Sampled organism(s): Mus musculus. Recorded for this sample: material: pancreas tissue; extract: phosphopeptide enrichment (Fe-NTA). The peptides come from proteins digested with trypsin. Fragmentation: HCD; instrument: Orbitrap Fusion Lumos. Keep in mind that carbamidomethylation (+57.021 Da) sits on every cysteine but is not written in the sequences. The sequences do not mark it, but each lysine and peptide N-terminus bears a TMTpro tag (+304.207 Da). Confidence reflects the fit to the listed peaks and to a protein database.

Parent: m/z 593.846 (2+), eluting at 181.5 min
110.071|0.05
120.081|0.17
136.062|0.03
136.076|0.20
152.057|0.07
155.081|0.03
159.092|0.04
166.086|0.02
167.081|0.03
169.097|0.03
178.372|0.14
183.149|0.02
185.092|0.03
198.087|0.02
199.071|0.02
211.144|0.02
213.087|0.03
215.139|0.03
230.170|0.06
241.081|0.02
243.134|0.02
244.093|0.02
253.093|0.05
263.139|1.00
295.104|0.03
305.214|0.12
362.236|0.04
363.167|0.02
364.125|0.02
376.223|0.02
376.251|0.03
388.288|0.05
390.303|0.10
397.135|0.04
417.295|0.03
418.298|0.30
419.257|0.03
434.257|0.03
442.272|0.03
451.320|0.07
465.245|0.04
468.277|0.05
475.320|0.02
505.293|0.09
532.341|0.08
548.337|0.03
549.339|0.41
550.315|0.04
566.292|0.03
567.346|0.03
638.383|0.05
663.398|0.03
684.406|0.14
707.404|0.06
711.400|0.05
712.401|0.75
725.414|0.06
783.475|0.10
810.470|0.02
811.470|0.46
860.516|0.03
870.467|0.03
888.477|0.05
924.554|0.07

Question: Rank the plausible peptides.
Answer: IMYVLPF
Confidence: 95%

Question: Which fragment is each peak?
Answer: 263.139 (y2); 712.401 (b3); 811.470 (b4); 549.339 (b2); 418.298 (b1); 136.076 (Y immonium); 120.081 (F immonium); 684.406 (a3); 305.214 (intact tag); 783.475 (a4); 390.303 (a1); 924.554 (b5); 166.086 (y1); 211.144 (int LP); 183.149 (int LP-CO); 376.223 (y3)

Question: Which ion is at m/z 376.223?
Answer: The ion at m/z 376.223 is y3, corresponding to the last 3 residues (LPF), charge 1+.

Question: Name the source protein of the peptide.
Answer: Phosphoenolpyruvate carboxykinase [GTP], mitochondrial (Pck2, Q8BH04), residues 156 to 162.

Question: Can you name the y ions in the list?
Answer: y1, y2 and y3.